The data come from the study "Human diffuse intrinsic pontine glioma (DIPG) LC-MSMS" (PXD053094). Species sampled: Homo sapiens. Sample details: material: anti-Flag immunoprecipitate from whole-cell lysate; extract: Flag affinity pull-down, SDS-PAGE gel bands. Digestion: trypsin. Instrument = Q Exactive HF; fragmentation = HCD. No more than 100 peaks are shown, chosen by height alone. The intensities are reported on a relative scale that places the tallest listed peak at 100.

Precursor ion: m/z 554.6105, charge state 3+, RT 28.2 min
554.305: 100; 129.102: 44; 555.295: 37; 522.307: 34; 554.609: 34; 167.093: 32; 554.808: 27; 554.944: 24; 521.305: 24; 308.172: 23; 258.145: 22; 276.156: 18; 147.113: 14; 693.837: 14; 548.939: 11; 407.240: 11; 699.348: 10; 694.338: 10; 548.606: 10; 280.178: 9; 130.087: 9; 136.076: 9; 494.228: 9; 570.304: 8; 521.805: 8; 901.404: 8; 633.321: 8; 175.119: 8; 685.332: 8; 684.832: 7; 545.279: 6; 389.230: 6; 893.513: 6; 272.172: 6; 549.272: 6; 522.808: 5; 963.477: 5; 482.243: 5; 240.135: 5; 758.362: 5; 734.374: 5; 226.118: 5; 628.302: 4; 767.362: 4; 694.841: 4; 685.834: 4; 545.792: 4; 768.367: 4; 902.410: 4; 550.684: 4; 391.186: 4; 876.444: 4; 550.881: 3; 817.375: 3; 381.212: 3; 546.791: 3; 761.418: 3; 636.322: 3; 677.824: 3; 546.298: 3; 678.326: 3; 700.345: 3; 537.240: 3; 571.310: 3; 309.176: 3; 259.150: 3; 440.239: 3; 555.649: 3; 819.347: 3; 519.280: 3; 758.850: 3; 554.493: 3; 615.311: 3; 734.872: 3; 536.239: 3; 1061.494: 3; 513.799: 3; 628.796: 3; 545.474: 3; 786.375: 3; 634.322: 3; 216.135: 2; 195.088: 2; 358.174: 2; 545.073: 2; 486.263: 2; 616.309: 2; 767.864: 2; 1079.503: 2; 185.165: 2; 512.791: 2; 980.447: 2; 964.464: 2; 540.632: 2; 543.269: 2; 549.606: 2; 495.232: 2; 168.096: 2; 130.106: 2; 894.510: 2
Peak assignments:
147.113 → y1
276.156 → y2
391.186 → y3
519.280 → y4
633.321 → y5
761.418 → y6
381.212 → y6^2
876.444 → y7
963.477 → y8
482.243 → y8^2
628.302 → y10^2
677.824 → y11^2
734.374 → y12^2
308.172 → b2
407.240 → b3
570.304 → b4
699.348 → b5
786.375 → b6
901.404 → b7
636.322 → b10^2
693.837 → b11^2
758.362 → b12^2
129.102 → y1-H2O
130.087 → y1-NH3
258.145 → y2-H2O
615.311 → y5-H2O
389.230 → b3-H2O
684.832 → b11-H2O^2
685.332 → b11-NH3^2
167.093 → a1
280.178 → a2
548.606 → prec-H2O^3
548.939 → prec-NH3^3
554.609 → prec^3
358.174 → int. DKN
136.076 → immonium Y
130.106 → y1-H2O+i
168.096 → a1+i
259.150 → y2-H2O+i
309.176 → b2+i
549.272 → prec-NH3^3+i
549.606 → prec-NH3^3+2i
554.944 → prec^3+i
571.310 → b4+i
616.309 → y5-H2O+i
634.322 → y5+i
678.326 → y11^2+i
685.834 → b11-NH3^2+i
694.338 → b11^2+i
694.841 → b11^2+2i
700.345 → b5+i
734.872 → y12^2+i
902.410 → b7+i
Ranking:
* H[Carbamidomethyl]LVYESDKNKDEK (0.75)
* [Carbamidomethyl]-HLVYESDKNKDEK (0.15)
The site of the modification is ambiguous.
Species: Homo sapiens